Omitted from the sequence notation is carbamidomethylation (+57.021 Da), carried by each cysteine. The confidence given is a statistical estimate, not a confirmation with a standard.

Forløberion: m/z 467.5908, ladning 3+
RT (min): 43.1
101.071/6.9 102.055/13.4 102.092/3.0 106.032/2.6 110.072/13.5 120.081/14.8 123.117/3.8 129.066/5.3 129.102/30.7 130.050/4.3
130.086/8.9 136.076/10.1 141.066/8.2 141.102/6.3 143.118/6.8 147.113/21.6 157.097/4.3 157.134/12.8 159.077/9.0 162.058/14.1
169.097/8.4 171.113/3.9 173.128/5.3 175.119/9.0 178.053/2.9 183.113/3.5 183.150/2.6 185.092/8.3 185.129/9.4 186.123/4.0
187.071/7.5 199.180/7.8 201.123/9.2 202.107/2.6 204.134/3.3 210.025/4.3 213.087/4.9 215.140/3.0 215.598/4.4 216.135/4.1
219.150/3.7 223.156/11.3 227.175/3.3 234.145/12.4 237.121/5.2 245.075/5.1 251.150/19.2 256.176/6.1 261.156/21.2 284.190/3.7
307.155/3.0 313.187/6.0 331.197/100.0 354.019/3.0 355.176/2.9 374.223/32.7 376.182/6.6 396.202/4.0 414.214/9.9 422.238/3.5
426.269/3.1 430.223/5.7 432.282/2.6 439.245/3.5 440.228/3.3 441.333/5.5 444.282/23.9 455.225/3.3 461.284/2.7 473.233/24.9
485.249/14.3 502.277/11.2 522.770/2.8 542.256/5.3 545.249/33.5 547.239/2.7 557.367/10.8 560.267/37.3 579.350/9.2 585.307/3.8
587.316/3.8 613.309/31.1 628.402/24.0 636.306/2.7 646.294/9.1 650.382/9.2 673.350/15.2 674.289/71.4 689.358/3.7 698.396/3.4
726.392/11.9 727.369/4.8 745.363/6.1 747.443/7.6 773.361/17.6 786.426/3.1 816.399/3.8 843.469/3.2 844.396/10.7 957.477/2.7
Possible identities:
- R(+14.02)VCDEVAIIPSK, 0.99
Theoretical neutral mass: 1399.7493 Da
Precursor error: +0.9 ppm
Explained intensity: 41%
Cleavages seen: 9 of 11
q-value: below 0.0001
Observed mass: 1399.751 Da
Residues whose order the peaks leave open: R1-C3
Peak identities:
102.055 → imm(E)
129.102 → y1-H2O
130.086 → y1-NH3
147.113 → y1
157.097 → y3-H2O++
216.135 → y2-H2O
234.145 → y2
313.187 → y3-H2O
331.197 → y3
426.269 → y4-H2O
430.223 → b3
444.282 → y4
545.249 → b4
557.367 → y5
628.402 → y6
646.294 → a5
674.289 → b5
745.363 → a6
773.361 → b6
816.399 → a7
844.396 → b7
957.477 → b8
Further peaks fit a co-eluting peptide: HIYAQIISPDGGK (3+, m/z 466.92): y2 204.134, b2 251.150, y3 261.156, y4 376.182, b3 414.214, y5 473.233, b4 485.249, y6 560.267, b5 613.309, y7 673.350, b6 726.392

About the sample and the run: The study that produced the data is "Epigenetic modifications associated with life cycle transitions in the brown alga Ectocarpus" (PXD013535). Species sampled: Ectocarpus siliculosus. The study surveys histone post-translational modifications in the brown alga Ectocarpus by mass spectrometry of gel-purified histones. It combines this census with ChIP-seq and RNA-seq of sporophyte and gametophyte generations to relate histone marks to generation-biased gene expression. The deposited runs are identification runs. Histones acid-extracted from isolated nuclei, TCA-precipitated, separated on 14% SDS-PAGE; bands excised and digested with trypsin/LysC (or chymotrypsin, ArgC, elastase); nanoLC-MS/MS on Q Exactive HF-X or TripleTOF 6600, Mascot search. Digested with trypsin. How were the spectra acquired? On Q Exactive HF-X, using HCD.